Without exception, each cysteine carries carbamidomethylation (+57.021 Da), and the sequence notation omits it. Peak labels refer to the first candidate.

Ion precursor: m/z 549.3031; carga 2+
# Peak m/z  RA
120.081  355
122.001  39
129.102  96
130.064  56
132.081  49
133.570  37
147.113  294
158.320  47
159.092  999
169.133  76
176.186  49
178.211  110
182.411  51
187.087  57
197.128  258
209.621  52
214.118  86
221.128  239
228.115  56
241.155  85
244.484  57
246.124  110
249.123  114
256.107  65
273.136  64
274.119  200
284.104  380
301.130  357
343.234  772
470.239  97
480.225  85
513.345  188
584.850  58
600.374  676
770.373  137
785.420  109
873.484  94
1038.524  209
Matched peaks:
159.09  immonium W
343.23  y3
600.37  y6
147.11  y1
197.13  a2
274.12  internal SW
513.35  y5
246.12  internal SW-28
129.10  y1-18
873.48  y8
480.23  b4-18
256.11  internal SW-18
Likeliest peptide: [Gln->pyro-Glu]-QISWSGIPVK
Confidence in the match: very strong
Could also be: n/a
Formula: C52H80N12O14
Mass error: -0.0 ppm
Bonds covered: 5 of 9
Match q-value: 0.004
Observed mass: 1096.592 Da

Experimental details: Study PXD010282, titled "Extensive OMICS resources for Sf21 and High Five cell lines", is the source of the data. Species in the dataset: Spodoptera frugiperda and Trichoplusia ni. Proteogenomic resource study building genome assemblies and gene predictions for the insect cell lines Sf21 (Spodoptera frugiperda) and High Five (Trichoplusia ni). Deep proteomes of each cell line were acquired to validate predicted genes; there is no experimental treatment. Recorded for this sample: strain: High Five; material: cells; extract: tryptic peptides, high pH reversed-phase prefractionated; method: MaxQuant Andromeda peak list, HCD FTMS. The proteins underwent trypsin digestion. Fragments with a clear isotope pattern were recalculated as singly charged ions.